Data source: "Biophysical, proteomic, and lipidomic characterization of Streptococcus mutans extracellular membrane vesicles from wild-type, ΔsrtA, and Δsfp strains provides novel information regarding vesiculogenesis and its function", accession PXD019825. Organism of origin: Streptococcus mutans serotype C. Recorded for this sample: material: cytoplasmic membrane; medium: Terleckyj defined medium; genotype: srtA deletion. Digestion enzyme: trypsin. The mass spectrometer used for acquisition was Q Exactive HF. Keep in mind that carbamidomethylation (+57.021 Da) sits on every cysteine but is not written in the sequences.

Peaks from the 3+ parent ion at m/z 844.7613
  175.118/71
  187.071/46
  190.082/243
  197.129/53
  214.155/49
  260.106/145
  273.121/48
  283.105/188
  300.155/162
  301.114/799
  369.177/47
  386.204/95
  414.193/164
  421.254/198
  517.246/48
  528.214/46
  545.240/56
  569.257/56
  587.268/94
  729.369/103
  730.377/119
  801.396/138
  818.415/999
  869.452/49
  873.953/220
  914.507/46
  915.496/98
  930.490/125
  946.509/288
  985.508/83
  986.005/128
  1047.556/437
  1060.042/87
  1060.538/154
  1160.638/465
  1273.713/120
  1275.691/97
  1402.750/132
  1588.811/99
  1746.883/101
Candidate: DGQIMQIGTGEEILTKPANDFVR
Confidence: 0.99
Calculated monoisotopic mass: 2531.2690 Da
Precursor error: -2.7 ppm
Protein match: Quaternary amine transport ATP-binding protein (IGS65_002935, A0AAX1K3U8)
Residues: 239-261
Species: Streptococcus mutans
Peak annotations: y1 = 175.12, GE internal = 187.07, MQ internal = 260.11, a3 = 273.12, b3-18 = 283.11, b3 = 301.11, a4 = 386.20, b4 = 414.19, y3 = 421.25, a5 = 517.25, b5-17 = 528.21, b5 = 545.24, y7-17 = 801.40, y7 = 818.42, y16^2 = 873.95, y17^2 = 930.49, y8 = 946.51, y18-18^2 = 985.51, y18-17^2 = 986.01, y9 = 1047.56, y19^2 = 1060.04, y19^2 isotope = 1060.54, y10 = 1160.64, y11 = 1273.71, y12 = 1402.75, y14 = 1588.81, y16 = 1746.88